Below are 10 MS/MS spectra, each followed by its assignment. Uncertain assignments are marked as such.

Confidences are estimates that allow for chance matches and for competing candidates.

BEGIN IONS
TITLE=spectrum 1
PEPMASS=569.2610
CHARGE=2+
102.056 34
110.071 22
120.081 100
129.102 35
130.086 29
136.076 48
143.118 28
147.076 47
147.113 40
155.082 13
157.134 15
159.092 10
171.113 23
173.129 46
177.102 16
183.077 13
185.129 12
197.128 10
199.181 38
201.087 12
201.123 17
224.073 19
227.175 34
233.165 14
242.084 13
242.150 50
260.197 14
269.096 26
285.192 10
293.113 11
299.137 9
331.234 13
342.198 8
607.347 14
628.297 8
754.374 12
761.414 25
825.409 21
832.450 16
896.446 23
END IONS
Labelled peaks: no ion series assigned
Top hit: unidentified

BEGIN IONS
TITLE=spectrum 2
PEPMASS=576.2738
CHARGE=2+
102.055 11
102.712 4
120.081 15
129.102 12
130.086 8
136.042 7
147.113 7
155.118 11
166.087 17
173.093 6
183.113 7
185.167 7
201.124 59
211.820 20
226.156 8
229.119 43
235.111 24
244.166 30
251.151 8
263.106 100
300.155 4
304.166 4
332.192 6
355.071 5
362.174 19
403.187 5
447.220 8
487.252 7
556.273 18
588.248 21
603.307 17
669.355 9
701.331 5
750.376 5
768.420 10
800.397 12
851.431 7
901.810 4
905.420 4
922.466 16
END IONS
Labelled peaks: no ion series assigned
Top hit: unknown

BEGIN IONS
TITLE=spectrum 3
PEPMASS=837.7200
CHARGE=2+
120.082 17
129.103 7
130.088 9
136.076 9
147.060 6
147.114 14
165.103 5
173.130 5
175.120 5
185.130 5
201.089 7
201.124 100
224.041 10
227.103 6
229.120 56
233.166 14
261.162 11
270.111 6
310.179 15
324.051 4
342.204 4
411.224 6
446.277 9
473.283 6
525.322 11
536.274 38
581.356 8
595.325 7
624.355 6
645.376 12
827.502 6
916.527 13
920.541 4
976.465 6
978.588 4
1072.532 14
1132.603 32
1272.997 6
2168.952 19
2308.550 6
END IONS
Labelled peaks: no ion series assigned
Top hit: no peptide assigned

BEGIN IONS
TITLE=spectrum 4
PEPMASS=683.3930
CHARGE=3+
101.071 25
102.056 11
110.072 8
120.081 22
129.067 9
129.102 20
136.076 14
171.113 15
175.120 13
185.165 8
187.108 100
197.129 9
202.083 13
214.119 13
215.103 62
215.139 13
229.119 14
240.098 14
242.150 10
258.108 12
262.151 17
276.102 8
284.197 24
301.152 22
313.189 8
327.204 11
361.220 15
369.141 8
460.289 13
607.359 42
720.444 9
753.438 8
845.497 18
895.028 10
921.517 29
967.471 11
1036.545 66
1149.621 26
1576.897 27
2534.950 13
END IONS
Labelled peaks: 175.12: y1 +R; 262.15: y2 +S; 361.22: y3 +V; 460.29: y4 +V; 753.44: y7 +HVG; 171.11: b2 +IG; 284.20: b3 +I; 110.07: immonium H; 136.08: immonium Y
Top hit: IGIMPGYIHKKGHVGVVSR
Confidence: 90%
Mass error: +2.9 ppm; Cleavages seen: 7 of 18; Protein's organism: Bacillus subtilis

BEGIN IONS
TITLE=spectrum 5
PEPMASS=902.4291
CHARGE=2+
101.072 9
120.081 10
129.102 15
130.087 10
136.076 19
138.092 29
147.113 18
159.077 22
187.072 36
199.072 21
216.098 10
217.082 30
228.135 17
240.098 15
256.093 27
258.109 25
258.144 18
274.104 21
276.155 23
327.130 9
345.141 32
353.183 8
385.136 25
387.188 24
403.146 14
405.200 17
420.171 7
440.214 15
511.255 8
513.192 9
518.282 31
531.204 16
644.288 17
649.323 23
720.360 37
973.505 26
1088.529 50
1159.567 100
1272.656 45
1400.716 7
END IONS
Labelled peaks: no ion series assigned
Top hit: unknown

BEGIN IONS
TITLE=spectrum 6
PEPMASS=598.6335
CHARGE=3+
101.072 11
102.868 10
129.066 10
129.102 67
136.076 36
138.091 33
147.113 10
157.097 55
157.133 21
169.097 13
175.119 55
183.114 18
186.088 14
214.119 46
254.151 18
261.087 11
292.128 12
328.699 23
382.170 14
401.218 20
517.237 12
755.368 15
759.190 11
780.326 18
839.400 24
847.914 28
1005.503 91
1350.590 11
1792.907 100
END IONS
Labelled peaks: no ion series assigned
Top hit: unknown

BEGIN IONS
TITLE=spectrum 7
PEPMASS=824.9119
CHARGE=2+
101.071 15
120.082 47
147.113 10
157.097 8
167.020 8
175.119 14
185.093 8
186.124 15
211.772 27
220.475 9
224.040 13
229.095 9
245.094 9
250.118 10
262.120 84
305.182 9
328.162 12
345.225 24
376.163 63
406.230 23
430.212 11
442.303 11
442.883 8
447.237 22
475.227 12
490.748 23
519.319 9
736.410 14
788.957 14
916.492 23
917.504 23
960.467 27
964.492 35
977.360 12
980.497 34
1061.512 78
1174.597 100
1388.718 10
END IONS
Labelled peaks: no ion series assigned
Top hit: no confident match

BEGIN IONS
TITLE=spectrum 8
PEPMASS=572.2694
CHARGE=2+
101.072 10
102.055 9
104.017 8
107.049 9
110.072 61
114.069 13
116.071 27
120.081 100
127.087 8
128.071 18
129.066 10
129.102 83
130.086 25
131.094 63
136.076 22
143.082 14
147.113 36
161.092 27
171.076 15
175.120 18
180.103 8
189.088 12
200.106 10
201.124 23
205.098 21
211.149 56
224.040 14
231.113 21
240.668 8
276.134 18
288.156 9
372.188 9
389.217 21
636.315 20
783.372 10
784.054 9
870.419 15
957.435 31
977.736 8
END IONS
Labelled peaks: no ion series assigned
Top hit: no reliable match

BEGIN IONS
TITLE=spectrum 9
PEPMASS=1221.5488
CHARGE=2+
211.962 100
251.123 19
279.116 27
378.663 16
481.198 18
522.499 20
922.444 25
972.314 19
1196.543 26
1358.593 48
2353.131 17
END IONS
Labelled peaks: 922.44: y8; 1358.59: y12; 279.12: b2 +MF; 481.20: b4 +MA; 251.12: a2
Top hit: MFMAYGVNAVYGTDKSESAMNR
Confidence: 60%
Could also be: something else (40%)

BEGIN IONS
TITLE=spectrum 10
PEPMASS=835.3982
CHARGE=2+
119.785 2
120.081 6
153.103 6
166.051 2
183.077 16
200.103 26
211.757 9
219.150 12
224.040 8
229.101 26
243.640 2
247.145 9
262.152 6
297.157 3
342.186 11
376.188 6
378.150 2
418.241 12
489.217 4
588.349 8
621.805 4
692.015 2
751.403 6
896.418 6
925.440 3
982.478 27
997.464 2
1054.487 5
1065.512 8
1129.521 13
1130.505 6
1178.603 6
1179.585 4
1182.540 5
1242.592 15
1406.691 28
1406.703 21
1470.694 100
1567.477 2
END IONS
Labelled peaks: 262.15: y2 +SR; 418.24: y4 +GV; 588.35: y6 +GI; 751.40: y7 +Y; 982.48: y9 +GC[+71.0371]; 1129.52: y10 +M[+15.9949]; 1242.59: y11 +L; 621.81: y11(2+); 1470.69: y13 +PM; 200.10: b2 +AQ; 297.16: b3 +P; 1065.51: y10-64; 1178.60: y11-64; 1406.69: y13-64; 183.08: b2-17; 229.10: int PM; 342.19: int PML; 489.22: int PMLM[+15.9949]
Top hit: AQPMLM[+15.9949]GC[+71.0371]YGIGVSR
Confidence: 90%
Protein's organism: Bacillus subtilis

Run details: The sample was taken from Bacillus subtilis subsp. subtilis str. 168. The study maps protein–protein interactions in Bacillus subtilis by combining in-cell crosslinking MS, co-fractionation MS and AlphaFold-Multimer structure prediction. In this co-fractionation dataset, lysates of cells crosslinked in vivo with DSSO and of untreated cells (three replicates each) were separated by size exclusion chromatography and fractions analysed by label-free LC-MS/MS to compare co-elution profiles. The enzyme used for digestion was trypsin. Mass spectrometer used: Q Exactive.